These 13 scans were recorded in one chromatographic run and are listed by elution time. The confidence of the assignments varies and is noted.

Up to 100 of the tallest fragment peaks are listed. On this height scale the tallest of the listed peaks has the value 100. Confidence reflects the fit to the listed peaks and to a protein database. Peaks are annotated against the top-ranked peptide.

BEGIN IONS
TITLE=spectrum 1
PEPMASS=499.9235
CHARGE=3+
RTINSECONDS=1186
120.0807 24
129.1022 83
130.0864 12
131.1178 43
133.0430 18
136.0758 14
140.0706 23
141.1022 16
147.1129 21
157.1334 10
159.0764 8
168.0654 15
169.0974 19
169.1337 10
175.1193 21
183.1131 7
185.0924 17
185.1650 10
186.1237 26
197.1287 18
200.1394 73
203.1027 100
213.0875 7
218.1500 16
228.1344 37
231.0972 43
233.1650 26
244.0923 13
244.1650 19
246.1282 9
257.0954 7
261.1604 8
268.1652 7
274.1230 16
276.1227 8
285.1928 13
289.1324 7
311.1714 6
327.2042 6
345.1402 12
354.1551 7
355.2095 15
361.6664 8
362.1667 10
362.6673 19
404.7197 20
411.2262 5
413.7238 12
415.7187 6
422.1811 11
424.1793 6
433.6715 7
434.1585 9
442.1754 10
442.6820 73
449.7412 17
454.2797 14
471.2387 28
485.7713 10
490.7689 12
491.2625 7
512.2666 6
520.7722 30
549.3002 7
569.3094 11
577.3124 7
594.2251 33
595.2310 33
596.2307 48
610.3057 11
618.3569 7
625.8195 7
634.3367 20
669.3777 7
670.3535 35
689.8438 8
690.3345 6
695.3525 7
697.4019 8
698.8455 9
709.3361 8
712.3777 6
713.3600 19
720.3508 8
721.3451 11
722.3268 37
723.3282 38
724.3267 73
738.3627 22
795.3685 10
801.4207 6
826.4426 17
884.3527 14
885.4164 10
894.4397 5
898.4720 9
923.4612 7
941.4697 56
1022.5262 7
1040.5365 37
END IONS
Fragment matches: a2 203.1027; y1-18 129.1022; y2-18 200.1394; y8 941.4697; b2 231.0972; y9 1040.5365; y9^2+ 520.7722; y8^2+ 471.2387; y1 147.1129; y11^2+ 634.3367; y7-18^2+ 404.7197; y7 826.4426; y2 218.1500; y3 355.2095; y4 454.2797; y1-17 130.0864; b3 345.1402; y7^2+ 413.7238; y5 569.3094; y6 697.4019; y10^2+ 577.3124; y11-17^2+ 625.8195; y8-18 923.4612; b2-18 213.0875; y9-18 1022.5262; NIV internal 327.2042
Proposed peptide: TENIVDEKDVHAK
Match confidence: likely

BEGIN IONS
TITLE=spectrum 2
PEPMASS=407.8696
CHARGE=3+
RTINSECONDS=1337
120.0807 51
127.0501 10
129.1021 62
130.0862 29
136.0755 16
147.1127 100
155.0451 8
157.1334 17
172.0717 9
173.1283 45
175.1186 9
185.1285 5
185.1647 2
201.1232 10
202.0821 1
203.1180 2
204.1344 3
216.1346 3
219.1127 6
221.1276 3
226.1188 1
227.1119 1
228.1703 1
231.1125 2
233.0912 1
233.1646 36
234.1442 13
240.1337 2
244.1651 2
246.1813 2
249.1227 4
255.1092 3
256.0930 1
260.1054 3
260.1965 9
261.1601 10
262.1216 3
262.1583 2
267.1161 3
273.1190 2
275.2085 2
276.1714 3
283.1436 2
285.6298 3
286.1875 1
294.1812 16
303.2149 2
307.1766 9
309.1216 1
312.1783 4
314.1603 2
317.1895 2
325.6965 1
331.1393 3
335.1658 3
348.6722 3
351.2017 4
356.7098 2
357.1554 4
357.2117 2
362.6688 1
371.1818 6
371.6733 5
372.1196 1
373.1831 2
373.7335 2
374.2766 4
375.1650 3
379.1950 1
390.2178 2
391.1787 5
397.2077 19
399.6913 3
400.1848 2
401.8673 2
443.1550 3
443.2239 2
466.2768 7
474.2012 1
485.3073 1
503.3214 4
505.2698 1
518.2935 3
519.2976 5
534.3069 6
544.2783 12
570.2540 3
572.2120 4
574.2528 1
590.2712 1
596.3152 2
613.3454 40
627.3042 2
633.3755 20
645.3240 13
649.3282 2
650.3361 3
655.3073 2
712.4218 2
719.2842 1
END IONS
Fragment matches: y1 147.1127; y1-18 129.1021; immonium F 120.0807; y1-17 130.0862; y3 374.2766; b6 572.2120; y4 503.3214; EKV internal 357.2117; y6^2+ 390.2178; parent-18^3+ 401.8673; y2 246.1813; y5^2+ 325.6965; y2-18 228.1703; y4-18 485.3073; b7 719.2842
Proposed peptide: C(pyrocam)GKGGEFEKVK
Match confidence: possible

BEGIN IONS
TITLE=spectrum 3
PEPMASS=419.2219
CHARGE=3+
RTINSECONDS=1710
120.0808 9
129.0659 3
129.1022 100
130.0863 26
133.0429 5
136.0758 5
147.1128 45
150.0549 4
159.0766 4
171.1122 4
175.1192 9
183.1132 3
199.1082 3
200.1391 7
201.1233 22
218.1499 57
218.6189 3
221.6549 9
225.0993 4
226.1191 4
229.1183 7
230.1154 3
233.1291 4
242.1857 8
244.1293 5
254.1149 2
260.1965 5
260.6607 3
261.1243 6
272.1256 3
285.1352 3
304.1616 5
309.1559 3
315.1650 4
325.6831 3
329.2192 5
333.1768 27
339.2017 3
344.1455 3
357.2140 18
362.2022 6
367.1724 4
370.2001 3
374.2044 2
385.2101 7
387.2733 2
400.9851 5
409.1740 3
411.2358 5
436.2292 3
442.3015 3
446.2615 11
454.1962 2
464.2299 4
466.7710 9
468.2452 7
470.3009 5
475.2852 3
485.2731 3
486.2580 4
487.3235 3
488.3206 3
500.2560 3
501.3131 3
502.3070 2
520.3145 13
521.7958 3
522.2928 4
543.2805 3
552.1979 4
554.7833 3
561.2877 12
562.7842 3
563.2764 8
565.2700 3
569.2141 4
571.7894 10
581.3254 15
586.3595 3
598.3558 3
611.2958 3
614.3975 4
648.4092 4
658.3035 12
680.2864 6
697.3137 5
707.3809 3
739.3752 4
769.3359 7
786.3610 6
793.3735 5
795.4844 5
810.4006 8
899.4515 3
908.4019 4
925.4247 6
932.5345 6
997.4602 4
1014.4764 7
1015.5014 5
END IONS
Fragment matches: y1-18 129.1022; y2 218.1499; y1 147.1128; y3 333.1768; y1-17 130.0863; y2-17 201.1233; b3 357.2140; b5-17 581.3254; y5 561.2877; y6 658.3035; y4 446.2615; y10^2+ 571.7894; y10-17^2+ 563.2764; b2 242.1857; b7 810.4006; DL internal 229.1183; y9 1014.4764; y7-17 769.3359; y2-18 200.1391; y7 786.3610; a3 329.2192; b7-17 793.3735; b4 470.3009; KD internal 244.1293; y3-18 315.1650; y8 899.4515; KDLQ internal 485.2731; DLD internal 344.1455; y5-18 543.2805; a4 442.3015; b3-18 339.2017; b5 598.3558; y10-18^2+ 562.7842; DLQN(-nh3) internal 454.1962
Proposed peptide: LKDLQN(-nh3)DLDAK
Match confidence: likely
Close rivals: LKDLQ(-nh3)NDLDAK - unlikely

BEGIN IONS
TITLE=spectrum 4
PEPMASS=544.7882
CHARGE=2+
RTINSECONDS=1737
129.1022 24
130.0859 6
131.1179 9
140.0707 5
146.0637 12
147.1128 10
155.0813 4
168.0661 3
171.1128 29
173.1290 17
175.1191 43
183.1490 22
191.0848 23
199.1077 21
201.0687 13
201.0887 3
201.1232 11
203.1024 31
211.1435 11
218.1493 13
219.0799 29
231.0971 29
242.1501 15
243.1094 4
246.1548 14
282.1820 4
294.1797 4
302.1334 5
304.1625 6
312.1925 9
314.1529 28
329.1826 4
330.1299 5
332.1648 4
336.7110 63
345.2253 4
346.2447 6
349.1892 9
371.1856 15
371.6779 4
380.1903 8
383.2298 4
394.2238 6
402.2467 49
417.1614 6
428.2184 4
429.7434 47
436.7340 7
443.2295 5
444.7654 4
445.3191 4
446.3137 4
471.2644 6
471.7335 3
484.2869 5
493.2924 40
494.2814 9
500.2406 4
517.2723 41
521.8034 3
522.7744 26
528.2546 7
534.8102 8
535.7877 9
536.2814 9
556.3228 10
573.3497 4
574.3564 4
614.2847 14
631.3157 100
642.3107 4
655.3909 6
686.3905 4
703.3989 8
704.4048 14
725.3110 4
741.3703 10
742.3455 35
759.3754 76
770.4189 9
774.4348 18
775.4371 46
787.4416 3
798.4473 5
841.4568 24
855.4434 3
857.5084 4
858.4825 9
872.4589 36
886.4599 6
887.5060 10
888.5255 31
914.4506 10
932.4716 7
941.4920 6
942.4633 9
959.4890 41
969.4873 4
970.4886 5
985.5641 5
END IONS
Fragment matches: y5^2+ 336.7110; y7^2+ 429.7434; y1 175.1191; a2 203.1024; b2 231.0971; y7-17 841.4568; b8 914.4506; y4-17 556.3228; parent-18^2+ 535.7877; parent-17^2+ 536.2814; y6-17 770.4189; y7 858.4825; b4 417.1614; y2 304.1625; a8 886.4599; y5-17 655.3909; y6^2+ 394.2238; DVLR internal 484.2869; b3 302.1334; y8-17 970.4886; y4 573.3497; y6 787.4416
Proposed peptide: TEADVLRER
Match confidence: confident
Stretches of unproven order: T1-E2, L6-R7

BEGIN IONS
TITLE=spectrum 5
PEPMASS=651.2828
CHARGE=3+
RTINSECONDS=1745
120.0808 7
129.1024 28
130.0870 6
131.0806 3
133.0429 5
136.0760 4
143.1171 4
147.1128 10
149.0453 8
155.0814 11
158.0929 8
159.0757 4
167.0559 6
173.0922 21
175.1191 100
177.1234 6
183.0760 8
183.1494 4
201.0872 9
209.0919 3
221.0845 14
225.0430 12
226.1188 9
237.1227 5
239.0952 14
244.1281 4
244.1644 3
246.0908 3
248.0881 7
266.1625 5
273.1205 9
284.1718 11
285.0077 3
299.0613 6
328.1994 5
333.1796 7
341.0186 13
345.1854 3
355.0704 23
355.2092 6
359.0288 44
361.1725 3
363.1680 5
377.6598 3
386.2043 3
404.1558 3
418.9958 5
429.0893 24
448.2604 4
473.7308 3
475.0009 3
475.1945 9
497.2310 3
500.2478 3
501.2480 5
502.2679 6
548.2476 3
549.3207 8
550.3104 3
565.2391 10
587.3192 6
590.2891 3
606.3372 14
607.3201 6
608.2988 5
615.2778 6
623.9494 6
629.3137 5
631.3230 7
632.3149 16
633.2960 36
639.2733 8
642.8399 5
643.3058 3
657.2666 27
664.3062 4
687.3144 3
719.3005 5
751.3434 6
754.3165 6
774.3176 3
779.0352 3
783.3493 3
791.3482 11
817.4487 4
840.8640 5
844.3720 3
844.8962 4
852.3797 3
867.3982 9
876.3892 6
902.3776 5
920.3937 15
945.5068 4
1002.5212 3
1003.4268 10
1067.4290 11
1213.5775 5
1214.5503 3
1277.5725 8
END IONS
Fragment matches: y1-18 129.1024; b6-18 657.2666; a2 173.0922; y7 920.3937; y8 1067.4290; y6 791.3482; y2 284.1718; y1 147.1128; y8-64 1003.4268; b8-18 867.3982; ADKC(cam) internal 475.1945; b2 201.0872; b2-18 183.0760; y10 1277.5725; y5 631.3230; immonium F 120.0808; y1-17 130.0870; y14^2+ 876.3892; b7-18 754.3165; y3 355.2092; immonium C(cam) 133.0429; y7-18 902.3776; y11^2+ 719.3005; y2-18 266.1625; y13^2+ 840.8640; a3 244.1281; y6-17 774.3176; AADK internal 386.2043; y12^2+ 783.3493; b7-18^2+ 377.6598; b5-18 497.2310
Proposed peptide: EAADKC(cam)PLM(ox)EC(cam)EFAHK
Match confidence: confident
Stretches of unproven order: E1-A2, P7-L8, E12-F13

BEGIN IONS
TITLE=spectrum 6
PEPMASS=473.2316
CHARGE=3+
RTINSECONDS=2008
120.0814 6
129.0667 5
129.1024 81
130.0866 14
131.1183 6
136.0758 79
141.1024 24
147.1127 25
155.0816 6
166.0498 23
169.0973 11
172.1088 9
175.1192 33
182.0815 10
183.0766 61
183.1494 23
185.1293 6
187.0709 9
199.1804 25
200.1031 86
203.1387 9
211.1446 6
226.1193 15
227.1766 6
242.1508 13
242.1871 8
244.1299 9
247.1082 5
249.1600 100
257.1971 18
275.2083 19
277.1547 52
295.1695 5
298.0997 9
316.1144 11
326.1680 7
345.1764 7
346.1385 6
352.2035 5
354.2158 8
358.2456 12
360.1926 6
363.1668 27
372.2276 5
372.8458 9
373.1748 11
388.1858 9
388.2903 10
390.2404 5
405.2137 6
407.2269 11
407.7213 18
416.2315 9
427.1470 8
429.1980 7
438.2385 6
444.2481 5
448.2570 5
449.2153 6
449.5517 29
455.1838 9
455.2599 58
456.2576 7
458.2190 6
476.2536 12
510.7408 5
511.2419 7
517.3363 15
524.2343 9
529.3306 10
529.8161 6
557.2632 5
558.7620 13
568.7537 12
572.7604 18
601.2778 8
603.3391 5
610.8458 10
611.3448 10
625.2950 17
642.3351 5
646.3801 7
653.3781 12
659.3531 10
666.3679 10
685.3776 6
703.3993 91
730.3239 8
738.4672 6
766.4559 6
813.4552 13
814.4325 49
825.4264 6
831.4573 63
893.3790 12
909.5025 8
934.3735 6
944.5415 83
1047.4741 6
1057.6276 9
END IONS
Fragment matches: immonium Y 136.0758; y11^3+ 449.5517; a2 141.1024; y10^2+ 625.2950; y7 893.3790; y9^2+ 568.7537; b2 169.0973; y2 203.1387; y6 730.3239; y5 601.2778; y8^2+ 511.2419; y2-18 185.1293
Proposed peptide: APIDKYETC(cam)HLA
Match confidence: probable
Stretches of unproven order: T8-H10, L11-A12

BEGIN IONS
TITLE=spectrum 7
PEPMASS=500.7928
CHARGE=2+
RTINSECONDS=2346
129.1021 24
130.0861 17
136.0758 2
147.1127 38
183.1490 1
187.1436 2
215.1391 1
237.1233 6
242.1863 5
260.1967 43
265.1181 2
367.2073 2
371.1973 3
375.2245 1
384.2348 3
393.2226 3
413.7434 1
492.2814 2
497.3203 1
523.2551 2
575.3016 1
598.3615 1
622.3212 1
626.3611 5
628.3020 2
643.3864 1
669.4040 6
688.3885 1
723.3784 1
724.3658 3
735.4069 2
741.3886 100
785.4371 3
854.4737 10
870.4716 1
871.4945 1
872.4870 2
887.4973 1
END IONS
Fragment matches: b6 741.3886; y2 260.1967; y1 147.1127; y1-18 129.1021; y1-17 130.0861; b7 854.4737; b5 626.3611; y2-18 242.1863; b3 384.2348; b6^2+ 371.1973; b6-17 724.3658; b3-17 367.2073; parent-17^2+ 492.2814; y7-17 870.4716; y3 375.2245; y7 887.4973; b6-18 723.3784; b4 497.3203
Proposed peptide: LNRIEDIK
Match confidence: confident
Stretches of unproven order: N2-R3

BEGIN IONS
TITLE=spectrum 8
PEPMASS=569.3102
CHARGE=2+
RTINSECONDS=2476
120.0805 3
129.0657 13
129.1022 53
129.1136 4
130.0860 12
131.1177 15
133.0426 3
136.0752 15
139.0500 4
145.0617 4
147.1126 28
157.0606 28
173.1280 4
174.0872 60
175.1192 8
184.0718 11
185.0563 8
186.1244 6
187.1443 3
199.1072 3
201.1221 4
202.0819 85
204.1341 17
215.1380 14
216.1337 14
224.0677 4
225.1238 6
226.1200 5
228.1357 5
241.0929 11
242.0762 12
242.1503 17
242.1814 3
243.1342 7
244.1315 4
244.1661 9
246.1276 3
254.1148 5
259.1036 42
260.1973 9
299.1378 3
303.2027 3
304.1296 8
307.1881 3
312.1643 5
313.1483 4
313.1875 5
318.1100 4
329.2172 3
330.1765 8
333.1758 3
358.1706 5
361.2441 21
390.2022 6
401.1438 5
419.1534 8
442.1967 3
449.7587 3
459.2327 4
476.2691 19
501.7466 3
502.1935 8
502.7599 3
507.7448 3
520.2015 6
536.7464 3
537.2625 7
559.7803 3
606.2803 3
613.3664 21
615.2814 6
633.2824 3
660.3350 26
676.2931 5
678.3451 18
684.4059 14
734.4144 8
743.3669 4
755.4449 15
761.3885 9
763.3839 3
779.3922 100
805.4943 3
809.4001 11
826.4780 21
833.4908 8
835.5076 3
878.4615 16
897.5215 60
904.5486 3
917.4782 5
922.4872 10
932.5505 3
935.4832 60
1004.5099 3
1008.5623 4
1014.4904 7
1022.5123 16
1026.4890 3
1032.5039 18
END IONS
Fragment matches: y1-18 129.1022; y1 147.1126; y2 204.1341; b2 216.1337; y1-17 130.0860; y7 809.4001; y8 922.4872; y2-18 186.1244; b8-17^2+ 459.2327; b3 329.2172; y3 333.1758; b2-17 199.1072; immonium F 120.0805
Proposed peptide: SKIDFTLEGK
Match confidence: possible

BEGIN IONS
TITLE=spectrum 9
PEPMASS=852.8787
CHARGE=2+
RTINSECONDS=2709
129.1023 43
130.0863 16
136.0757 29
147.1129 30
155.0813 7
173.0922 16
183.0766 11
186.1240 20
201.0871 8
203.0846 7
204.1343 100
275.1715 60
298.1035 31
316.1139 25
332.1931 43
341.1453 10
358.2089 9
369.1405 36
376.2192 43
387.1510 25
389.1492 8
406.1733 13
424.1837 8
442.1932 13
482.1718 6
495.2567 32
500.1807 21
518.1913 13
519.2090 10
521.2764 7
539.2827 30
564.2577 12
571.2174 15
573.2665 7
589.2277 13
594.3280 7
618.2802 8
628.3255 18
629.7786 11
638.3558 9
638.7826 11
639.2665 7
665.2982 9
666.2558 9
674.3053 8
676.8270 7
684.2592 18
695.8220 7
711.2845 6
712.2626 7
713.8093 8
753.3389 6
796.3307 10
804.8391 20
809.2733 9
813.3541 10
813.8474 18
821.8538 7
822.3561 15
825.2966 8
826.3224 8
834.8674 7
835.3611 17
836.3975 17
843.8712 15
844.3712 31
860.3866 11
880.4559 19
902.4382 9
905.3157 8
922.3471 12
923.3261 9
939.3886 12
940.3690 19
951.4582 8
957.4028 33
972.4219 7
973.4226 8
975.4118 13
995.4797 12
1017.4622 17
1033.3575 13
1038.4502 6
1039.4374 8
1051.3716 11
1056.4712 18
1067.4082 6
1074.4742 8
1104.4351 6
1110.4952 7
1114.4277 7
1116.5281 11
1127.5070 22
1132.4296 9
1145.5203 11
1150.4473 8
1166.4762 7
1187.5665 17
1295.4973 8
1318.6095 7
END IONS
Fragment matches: y2 204.1343; y3 275.1715; y1-18 129.1023; y4 376.2192; b4-18 369.1405; b3-18 298.1035; parent-17^2+ 844.3712; y1 147.1129; y5 539.2827; immonium Y 136.0757; b4 387.1510; b3 316.1139; b5-18 500.1807; y2-18 186.1240; y9 880.4559; y12 1187.5665; y10 1017.4622; a2 173.0922; y1-17 130.0863; b6-18 571.2174; parent-18^2+ 843.8712; b5 518.1913; b6 589.2277; y11 1116.5281; b2-18 183.0766; y4-18 358.2089; y6 638.3558; ADAM internal 389.1492; b2 201.0871; AM internal 203.0846; y5-18 521.2764; y13 1318.6095; b12 1166.4762; b11 1067.4082
Proposed peptide: EADAMAVDGGQVYTAGK and a sodium ion in place of a proton (+21.982 Da), position not fixed by the fragments
Match confidence: probable

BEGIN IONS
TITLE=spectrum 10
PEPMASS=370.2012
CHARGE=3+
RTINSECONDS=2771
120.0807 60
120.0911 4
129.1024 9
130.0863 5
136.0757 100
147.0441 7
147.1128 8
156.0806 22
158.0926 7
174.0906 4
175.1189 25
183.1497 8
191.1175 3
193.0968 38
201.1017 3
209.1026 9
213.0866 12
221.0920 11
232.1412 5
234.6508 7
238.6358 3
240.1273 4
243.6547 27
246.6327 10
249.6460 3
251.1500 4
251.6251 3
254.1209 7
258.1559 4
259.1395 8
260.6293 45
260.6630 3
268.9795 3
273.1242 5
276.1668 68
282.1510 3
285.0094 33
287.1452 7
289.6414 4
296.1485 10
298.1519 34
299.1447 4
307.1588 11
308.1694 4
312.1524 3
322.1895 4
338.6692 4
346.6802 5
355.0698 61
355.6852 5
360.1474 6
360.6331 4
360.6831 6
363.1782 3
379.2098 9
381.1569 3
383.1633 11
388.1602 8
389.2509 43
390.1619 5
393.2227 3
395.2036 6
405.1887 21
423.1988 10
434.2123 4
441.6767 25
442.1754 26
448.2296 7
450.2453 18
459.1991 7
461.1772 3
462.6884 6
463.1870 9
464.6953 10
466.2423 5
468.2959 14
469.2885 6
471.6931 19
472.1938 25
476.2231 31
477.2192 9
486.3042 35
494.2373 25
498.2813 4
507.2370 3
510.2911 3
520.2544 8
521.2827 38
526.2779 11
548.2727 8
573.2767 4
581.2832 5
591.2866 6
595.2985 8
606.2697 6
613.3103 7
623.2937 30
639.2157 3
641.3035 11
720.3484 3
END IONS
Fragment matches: none made
Proposed peptide: none found

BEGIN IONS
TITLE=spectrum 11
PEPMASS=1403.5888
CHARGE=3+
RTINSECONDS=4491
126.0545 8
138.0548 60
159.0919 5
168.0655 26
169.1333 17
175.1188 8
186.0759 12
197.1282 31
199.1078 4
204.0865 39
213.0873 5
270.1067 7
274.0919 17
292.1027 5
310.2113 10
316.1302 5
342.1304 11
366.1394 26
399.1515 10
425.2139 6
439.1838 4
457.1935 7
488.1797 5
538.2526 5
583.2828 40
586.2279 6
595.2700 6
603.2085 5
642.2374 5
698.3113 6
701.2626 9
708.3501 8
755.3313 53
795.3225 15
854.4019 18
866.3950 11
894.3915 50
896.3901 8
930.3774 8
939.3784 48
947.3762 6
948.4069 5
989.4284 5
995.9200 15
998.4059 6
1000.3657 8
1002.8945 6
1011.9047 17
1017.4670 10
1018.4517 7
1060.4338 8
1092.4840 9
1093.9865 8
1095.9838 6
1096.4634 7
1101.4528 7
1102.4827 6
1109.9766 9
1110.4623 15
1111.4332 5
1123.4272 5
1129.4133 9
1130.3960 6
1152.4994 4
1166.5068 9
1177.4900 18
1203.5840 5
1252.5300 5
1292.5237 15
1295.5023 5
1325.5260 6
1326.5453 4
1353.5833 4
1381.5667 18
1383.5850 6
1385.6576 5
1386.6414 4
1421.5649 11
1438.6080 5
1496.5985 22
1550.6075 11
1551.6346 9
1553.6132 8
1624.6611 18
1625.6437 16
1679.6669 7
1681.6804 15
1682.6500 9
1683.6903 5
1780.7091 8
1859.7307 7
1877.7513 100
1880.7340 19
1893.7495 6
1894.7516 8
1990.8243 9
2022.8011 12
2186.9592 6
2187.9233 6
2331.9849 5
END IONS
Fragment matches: y16 1877.7513; y7 755.3313; b6 894.3915; y16^2+ 939.3784; y5 583.2828; VP internal 197.1282; b11 1496.5985; y8 854.4019; b10 1381.5667; y10 1177.4900; b13 1624.6611; VP-28 internal 169.1333; b17^2+ 1011.9047; b5 795.3225; y17^2+ 995.9200; b14 1681.6804; y11 1292.5237; b17 2022.8011; a6 866.3950; PDE internal 342.1304; y12 1421.5649; y13 1550.6075; y9 1017.4670; GPDE internal 399.1515; PVI internal 310.2113; PTEEED internal 701.2626; y17 1990.8243; b19^2+ 1109.9766; b20^2+ 1166.5068; b8 1092.4840; y1 175.1188; y16-18^2+ 930.3774; y15 1780.7091; b16 M+1 1894.7516; b12 1553.6132; b18^2+ 1060.4338; y19^2+ 1093.9865; y14 1679.6669; PTEE internal 457.1935; b19-17^2+ 1101.4528; GPD internal 270.1067; y16-18 1859.7307; y6 698.3113; b17-18^2+ 1002.8945; b16 1893.7495; b16^2+ 947.3762; y19 2186.9592; y3 425.2139; b2 316.1302; PTC(cam)EN(deam) internal 603.2085; immonium W 159.0919; PDEPV internal 538.2526; b9 1252.5300; PTC(cam)E internal 488.1797; PD internal 213.0873; b20 2331.9849; b6-17^2+ 439.1838; PT internal 199.1078
Proposed peptide: WEYC(cam)RVPTC(cam)EN(deam)GAGPDEPVIPTEEEDC(cam)YVGDGTSYR
Match confidence: confident
Stretches of unproven order: W1-E2, Y3-R5, P7-T8, P15-D16, G32-T33, S34-Y35

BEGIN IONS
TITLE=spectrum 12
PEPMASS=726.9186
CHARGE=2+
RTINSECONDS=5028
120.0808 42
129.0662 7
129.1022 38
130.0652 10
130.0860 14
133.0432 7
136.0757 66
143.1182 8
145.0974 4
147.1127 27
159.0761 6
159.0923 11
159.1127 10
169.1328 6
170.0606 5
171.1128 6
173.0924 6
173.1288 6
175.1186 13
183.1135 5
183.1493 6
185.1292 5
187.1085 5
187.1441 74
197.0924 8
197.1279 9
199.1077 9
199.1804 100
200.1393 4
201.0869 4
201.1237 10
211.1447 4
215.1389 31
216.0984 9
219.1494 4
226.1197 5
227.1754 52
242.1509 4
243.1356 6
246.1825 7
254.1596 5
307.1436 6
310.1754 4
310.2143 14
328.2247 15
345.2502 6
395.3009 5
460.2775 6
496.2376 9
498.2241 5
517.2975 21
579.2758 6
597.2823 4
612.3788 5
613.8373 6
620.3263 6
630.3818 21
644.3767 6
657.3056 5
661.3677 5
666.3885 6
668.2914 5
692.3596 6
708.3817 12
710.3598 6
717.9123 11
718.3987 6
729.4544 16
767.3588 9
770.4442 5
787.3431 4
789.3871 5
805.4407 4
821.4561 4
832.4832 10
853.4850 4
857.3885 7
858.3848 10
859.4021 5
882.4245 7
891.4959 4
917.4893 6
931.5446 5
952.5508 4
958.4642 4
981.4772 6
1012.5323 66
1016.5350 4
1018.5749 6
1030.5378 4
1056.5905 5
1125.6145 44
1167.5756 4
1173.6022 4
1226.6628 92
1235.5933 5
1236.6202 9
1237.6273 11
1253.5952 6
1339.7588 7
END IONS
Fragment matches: a2 199.1804; y12 1226.6628; LT-28 internal 187.1441; y10 1012.5323; b2 227.1754; y11 1125.6145; y1-18 129.1022; LT internal 215.1389; y1 147.1127; y5 517.2975; y6 630.3818; y7 729.4544; b3 328.2247; y1-17 130.0860; b3-18 310.2143; parent-18^2+ 717.9123; LT-18 internal 197.1279; LG-28 internal 143.1182; y2 246.1825; y13 1339.7588; parent-17^2+ 718.3987; y4 460.2775; LG internal 171.1128; y3 345.2502; y12^2+ 613.8373; y13-18^2+ 661.3677; y6-18 612.3788; b8-18 805.4407
Proposed peptide: LLTIN(-nh3)GEVLGDVVK
Match confidence: likely

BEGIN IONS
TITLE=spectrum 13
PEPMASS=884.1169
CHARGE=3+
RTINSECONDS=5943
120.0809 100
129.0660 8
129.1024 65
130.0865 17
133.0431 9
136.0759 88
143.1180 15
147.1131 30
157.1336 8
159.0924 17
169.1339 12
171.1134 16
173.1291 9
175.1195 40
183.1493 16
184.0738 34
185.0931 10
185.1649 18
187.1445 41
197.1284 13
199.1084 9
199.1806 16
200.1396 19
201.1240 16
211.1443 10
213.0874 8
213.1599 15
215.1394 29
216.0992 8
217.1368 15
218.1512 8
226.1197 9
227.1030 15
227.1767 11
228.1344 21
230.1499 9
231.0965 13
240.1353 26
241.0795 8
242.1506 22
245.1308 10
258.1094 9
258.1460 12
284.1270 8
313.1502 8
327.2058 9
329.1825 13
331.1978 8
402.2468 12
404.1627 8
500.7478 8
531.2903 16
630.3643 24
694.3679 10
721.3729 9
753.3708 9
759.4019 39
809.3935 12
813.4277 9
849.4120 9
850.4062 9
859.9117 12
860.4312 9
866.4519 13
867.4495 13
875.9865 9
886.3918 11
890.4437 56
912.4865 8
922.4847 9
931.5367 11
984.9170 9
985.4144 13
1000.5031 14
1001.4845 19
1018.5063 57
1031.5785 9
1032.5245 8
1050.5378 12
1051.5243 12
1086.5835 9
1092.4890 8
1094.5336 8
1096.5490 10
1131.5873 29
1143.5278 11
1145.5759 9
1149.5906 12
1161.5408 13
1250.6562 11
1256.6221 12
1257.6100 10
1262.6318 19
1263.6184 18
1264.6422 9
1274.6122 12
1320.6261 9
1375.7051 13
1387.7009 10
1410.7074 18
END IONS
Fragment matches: y8 1018.5063; y7 890.4437; y1 175.1195; y6 759.4019; y9 1131.5873; y5 630.3643; y10 1262.6318; y8-17 1001.4845; y4 531.2903; y8-18 1000.5031; b10 1161.5408; a2 231.0965; y11 1375.7051; b11 1274.6122; y3 402.2468; b8-18 886.3918; b10-18 1143.5278; b12 1387.7009; y18-18^2+ 1086.5835; b2-18 241.0795; y8-18^2+ 500.7478
Proposed peptide: EESNTELTKEILMLQMEVENLR at M+1
Match confidence: probable
Stretches of unproven order: E1-E10, N20-L21

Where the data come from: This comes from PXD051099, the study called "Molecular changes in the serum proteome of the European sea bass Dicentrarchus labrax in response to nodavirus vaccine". Material from Dicentrarchus labrax was analysed. The study characterises the serum proteome of European sea bass by shotgun proteomics and compares serum from fish vaccinated against red-spotted grouper nervous necrosis nodavirus (RGNNV) with serum from unvaccinated fish. Recorded for this sample: material: blood serum. The protein sample was treated with trypsin for digestion. Instrument: Orbitrap Exploris 480.